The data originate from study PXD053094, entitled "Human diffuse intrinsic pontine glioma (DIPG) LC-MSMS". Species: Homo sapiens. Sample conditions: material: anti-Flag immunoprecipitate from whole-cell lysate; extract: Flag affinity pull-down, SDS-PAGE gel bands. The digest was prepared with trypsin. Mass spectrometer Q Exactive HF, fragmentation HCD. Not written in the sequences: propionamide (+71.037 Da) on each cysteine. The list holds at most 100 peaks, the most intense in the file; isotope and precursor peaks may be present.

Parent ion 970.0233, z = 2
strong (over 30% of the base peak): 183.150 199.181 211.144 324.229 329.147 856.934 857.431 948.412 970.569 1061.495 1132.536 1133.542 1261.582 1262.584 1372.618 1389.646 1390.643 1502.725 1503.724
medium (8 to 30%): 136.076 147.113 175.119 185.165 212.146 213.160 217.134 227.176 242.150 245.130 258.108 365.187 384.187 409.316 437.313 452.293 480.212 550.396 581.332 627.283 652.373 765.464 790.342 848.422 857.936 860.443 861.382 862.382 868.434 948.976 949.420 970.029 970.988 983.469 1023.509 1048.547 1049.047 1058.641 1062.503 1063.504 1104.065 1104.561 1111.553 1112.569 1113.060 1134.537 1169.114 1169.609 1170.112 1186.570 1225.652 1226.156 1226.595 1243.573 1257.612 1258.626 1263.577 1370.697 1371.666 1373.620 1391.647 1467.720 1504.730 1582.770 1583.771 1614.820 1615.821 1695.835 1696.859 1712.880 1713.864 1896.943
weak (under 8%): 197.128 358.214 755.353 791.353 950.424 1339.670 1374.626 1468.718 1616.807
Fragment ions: y1 (147.113); y3 (365.187); y4 (480.212); y5 (627.283); y6 (790.342); y7 (861.382); y8 (948.412); y9 (1061.495); y10 (1132.536); y11 (1261.582); y12 (1389.646); y13 (1502.725); y15 (1712.880); y15^2 (856.934); b2 (227.176); b3 (324.229); b4 (437.313); b5 (550.396); y11-18 (1243.573); y12-17 (1372.618); y15-17 (1695.835); y15-17^2 (848.422); a2 (199.181); a4 (409.316); internal-LP-28 (183.150); internal-LP (211.144); internal-LQ (242.150); internal-QE (258.108); internal-QEA (329.147); internal-PLLQE (581.332); imm(Y) (136.076); internal-LP 13C (212.146); y15^2 13C (857.431); y15^2 13C2 (857.936); y7 13C (862.382); y8 13C (949.420); y8 13C2 (950.424); y9 13C (1062.503); y9 13C2 (1063.504); y10 13C (1133.542); y10 13C2 (1134.537); y11 13C (1262.584); y11 13C2 (1263.577); y12-17 13C (1373.620); y12-17 13C2 (1374.626); y12 13C (1390.643); y12 13C2 (1391.647); y13 13C (1503.724); y13 13C2 (1504.730)
Assignment: LLPLLQEALSAYFDSMK (confidence 99%)
Mods: none
Chemical formula: C90H143N19O26S
Mass error: +7.6 ppm
Protein match: Exopolyphosphatase PRUNE1 (PRUNE1, Q86TP1)
Protein positions: 351-367
Taxon: Homo sapiens
Observed mass: 1938.032 Da